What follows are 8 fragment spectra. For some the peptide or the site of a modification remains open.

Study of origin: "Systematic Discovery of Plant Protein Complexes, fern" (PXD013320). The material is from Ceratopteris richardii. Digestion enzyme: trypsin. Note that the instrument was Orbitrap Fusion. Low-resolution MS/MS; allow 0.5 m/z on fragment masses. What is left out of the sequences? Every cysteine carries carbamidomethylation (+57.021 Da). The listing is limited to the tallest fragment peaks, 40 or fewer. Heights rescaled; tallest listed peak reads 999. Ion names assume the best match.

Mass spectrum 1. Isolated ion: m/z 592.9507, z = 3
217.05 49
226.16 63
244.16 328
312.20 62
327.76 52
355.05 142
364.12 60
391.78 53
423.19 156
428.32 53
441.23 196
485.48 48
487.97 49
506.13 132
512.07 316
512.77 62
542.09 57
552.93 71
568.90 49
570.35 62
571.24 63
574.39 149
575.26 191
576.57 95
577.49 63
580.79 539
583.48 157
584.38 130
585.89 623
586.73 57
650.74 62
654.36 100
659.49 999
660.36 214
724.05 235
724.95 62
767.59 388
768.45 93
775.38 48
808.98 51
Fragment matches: {"y2": 244.16, "b3-H2O": 312.20, "y6++": 327.76, "y7++": 391.78, "y4": 428.32, "b4-H2O": 441.23, "y14+++": 512.07, "y11++": 585.89, "y6": 654.36, "y12++": 659.49, "y13++": 724.05, "y14++": 767.59}
Shortlist: {"ELSEFSDGEKPEPSPK with an M+1 precursor": "high"}
Chemical formula: C77H118N18O30
Order not fixed by the main ion series: E1-L2, S6-E9, P11-E12, P13-S14, P15-K16

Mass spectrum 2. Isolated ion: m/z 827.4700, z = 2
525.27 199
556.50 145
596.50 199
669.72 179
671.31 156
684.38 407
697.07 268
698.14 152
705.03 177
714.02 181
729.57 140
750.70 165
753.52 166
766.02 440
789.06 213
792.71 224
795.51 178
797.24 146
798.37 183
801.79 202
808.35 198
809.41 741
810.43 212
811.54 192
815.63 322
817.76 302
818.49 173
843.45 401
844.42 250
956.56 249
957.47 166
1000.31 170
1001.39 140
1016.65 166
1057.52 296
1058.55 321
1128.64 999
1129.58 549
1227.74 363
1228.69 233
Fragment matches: {"b5": 525.27, "b6": 596.50, "y13++": 714.02, "parent-H2O++": 817.76, "y7": 843.45, "y7 isotope": 844.42, "y8": 956.56, "y8 isotope": 957.47, "y9": 1057.52, "y10": 1128.64, "y10 isotope": 1129.58, "y11": 1227.74}
Shortlist: {"ILAQVATLDAYSFLK with an M+1 precursor": "fairly high"}
Chemical formula: C78H125N17O22
Order not fixed by the main ion series: A3-Q4, D9-K15

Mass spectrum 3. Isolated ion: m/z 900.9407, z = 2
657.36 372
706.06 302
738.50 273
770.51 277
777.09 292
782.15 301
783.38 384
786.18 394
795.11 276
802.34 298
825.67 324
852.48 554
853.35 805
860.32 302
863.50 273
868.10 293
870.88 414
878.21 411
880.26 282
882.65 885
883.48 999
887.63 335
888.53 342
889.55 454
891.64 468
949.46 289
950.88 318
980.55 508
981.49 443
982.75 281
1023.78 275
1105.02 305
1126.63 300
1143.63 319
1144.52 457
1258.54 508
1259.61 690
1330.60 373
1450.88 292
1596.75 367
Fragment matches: {"b6": 657.36, "b7-H2O": 802.34, "y8": 852.48, "parent-H2O++": 891.64, "y9": 980.55, "y10": 1143.63, "y11": 1258.54, "b14": 1596.75}
Shortlist: {"LVEEADYQSTAELFGK with an M+1 precursor": "medium", "LVEEADYQ[+0.9840]STAELFGK": "very low"}
The extra dalton could be deamidation or an isotope peak.

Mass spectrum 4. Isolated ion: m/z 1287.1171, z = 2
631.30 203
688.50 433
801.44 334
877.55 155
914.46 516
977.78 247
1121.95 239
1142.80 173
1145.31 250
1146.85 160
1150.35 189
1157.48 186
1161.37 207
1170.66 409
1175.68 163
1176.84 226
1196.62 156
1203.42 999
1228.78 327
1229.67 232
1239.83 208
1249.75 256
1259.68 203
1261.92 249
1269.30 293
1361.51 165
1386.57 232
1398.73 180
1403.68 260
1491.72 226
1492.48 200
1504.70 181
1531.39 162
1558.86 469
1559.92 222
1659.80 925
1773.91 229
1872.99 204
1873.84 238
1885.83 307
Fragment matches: {"y5": 631.30, "y6": 688.50, "y7": 801.44, "b9 or y8": 914.46, "y19++": 1121.95, "b11-H2O": 1157.48, "y10": 1170.66, "b11": 1175.68, "b13-NH3": 1386.57, "y12": 1398.73, "b13": 1403.68, "y13": 1558.86, "y13 isotope": 1559.92, "y14": 1659.80, "y16": 1872.99, "y16 isotope": 1873.84, "b17": 1885.83}
Shortlist: {"N[+0.9840]SAGQEINVTCEVQQLLGNNEVR": "medium", "NSAGQEIN[+0.9840]VTCEVQQLLGNNEVR": "very low"}
Localization is not certain.

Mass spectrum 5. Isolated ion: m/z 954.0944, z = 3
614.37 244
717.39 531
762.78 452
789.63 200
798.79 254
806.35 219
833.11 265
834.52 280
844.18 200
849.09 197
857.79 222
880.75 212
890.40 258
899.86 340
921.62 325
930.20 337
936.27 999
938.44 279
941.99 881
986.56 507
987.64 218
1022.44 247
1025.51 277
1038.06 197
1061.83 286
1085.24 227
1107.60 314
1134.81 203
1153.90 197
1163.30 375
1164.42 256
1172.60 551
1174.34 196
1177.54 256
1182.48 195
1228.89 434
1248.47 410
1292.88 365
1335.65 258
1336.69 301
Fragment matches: {"y6": 717.39, "b13++": 762.78, "b14++": 806.35, "b15-H2O++": 833.11, "y22+++": 834.52, "b16-H2O++": 890.40, "b16++": 899.86, "b9": 1025.51, "b20++": 1107.60, "y10": 1177.54, "y21++": 1182.48, "b22++": 1228.89, "y11": 1248.47, "b23++": 1292.88, "y12": 1335.65}
Shortlist: {"QTEHEESLALEQESADDTEAELQEK with an M+1 precursor": "fairly high"}
Chemical formula: C116H183N31O53
Order not fixed by the main ion series: Q1-E3, E5-A9, L10-E13, D17-E19, E21-L22, E24-K25

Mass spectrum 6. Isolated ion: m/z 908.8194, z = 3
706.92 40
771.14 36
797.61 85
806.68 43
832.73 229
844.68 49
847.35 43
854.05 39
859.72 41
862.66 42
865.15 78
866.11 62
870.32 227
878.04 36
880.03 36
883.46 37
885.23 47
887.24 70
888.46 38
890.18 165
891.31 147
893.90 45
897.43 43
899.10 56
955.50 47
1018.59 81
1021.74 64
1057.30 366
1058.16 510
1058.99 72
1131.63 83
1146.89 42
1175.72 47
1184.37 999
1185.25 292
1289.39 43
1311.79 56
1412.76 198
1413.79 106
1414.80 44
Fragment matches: {"y13++": 706.92, "y14++": 771.14, "y15++": 806.68, "y23+++": 832.73, "y24+++": 870.32, "y9": 1018.59, "y19++": 1021.74, "y10": 1131.63, "b21++": 1146.89, "y22++": 1184.37, "b24++": 1289.39, "b12": 1311.79, "y13": 1412.76, "y13 isotope": 1413.79}
Shortlist: {"DIKPEVATEEAKPALIDVQEDTAIK with an M+1 precursor": "fairly high"}
Chemical formula: C119H199N29O43
Order not fixed by the main ion series: P4-V6, A7-E10, P13-L15, D17-D21, T22-I24

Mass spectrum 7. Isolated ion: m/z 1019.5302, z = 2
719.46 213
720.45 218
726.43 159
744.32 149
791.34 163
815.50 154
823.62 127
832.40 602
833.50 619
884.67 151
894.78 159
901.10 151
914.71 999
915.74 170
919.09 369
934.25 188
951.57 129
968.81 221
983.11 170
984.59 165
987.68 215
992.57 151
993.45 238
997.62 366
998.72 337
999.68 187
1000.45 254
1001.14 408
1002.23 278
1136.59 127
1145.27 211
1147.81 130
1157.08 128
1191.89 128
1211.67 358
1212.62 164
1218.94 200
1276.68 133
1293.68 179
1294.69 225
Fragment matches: {"y7-NH3": 719.46, "b7-H2O": 726.43, "b7": 744.32, "y8": 823.62, "y9": 951.57, "b10-H2O": 997.62, "y13-NH3": 1276.68, "y13": 1293.68}
Shortlist: {"DDLISSLGTIAQSGTANFVK with an M+1 precursor": "low"}

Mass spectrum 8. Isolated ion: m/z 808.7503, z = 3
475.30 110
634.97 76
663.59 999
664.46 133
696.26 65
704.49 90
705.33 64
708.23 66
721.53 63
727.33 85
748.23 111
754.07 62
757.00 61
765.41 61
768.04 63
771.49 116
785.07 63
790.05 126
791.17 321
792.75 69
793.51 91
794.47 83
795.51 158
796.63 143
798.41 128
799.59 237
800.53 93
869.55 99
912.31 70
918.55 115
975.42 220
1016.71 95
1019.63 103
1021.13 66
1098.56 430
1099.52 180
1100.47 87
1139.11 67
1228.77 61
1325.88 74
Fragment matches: {"y4": 475.30, "y12++": 663.59, "b6": 696.26, "b13++": 704.49, "b14++": 748.23, "b7": 795.51, "y7": 800.53, "b17++": 918.55, "b18++": 975.42, "y9": 1016.71, "b10": 1098.56, "b10 isotope": 1099.52, "b21++": 1139.11, "y11": 1228.77, "y12": 1325.88}
Shortlist: {"SKLDDHVTSDPPDSELVLSIQK with an M+1 precursor": "fairly high"}
Chemical formula: C104H171N27O39
Order not fixed by the main ion series: S1-H6, T8-D10, P12-D13, L16-V17, S19-Q21